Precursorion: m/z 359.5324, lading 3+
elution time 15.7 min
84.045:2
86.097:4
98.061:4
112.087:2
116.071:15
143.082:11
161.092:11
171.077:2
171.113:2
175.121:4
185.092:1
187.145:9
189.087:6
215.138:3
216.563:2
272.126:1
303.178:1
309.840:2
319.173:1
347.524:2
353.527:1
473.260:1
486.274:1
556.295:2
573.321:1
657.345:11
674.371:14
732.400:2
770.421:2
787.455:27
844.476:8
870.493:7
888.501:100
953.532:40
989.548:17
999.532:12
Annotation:
ion	m/z
y1 +R	175.121
y2 +Q	303.178
y4 +NR	573.321
y5 +T	674.371
y6 +L	787.455
y7 +T	888.501
y8 +T	989.548
b2 +ST	189.087
y4-NH3	556.295
y5-NH3	657.345
y6-NH3	770.421
y7-H2O	870.493
y8-H2O++	486.274
b2-H2O	171.077
b3-H2O	272.126
a2	161.092
precursor-H2O+++	353.527
int TL-CO	187.145
int TL	215.138
immonium Q-NH3	84.045
immonium L/I	86.097
immonium R-NH3	112.087
Rank 1: STTLTNRQR
Conf.: very high, 99%
PTMs: none
Formula: C42H77N17O16
Monoisotopic mass: 1075.5734 Da
Intensity explained: 69%
Bond coverage: 7 of 8
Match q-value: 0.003
Species: Homo sapiens

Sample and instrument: The material is from Homo sapiens. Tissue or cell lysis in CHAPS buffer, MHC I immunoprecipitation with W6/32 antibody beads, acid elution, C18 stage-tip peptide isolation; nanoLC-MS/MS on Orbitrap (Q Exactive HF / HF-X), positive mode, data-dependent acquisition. Conditions of this sample: extract: MHC class I immunoprecipitated peptides. The peptides were not produced by a protease digestion step.